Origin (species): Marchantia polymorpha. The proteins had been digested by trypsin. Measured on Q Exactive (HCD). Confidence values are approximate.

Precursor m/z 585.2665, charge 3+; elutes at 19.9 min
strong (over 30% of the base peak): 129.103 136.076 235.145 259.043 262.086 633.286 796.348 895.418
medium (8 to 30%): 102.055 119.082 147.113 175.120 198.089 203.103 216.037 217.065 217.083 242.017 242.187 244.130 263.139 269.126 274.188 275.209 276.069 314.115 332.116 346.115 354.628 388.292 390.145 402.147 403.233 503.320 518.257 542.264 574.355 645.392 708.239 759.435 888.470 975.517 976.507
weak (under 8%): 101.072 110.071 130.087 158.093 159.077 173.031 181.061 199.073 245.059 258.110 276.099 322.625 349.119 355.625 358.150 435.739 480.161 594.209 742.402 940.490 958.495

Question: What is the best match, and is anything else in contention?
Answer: M[Oxidation]NAM[Oxidation]NNASENAADLKK
Posterior probability: 99%
Other contenders: n/a

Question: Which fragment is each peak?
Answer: imm. E at 102.055 | y1-H2O+ at 129.103 | y1-NH3+ at 130.087 | y1+ at 147.113 | b2-CH4SO+ at 198.089 | b2-NH3+ at 245.059 | int(AAD) at 258.110 | b2+ at 262.086 | b3-CH4SO+ at 269.126 | y2+ at 275.209 | y3+ at 388.292 | y8-H2O++ at 435.739 | b4+ at 480.161 | y4+ at 503.320 | y5+ at 574.355 | b5+ at 594.209 | y6+ at 645.392 | b6+ at 708.239 | y7-NH3+ at 742.402 | y7+ at 759.435 | y8+ at 888.470 | y9-NH3+ at 958.495 | y9+ at 975.517

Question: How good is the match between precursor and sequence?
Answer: theoretical_mz=585.2663; error=+0.3 ppm.

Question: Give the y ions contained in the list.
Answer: y1, y2, y3, y4, y5, y6, y7, y8 and y9.

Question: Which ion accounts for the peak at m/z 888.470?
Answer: Peak at m/z 888.470, assigned y8+: the last 8 residues (ENAADLKK), charge 1+.

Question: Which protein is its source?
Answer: F-ATPase gamma subunit (Mp_5g19870, A0AAF6BK76), residues 340 to 355; number of other genes with the same peptide: 1.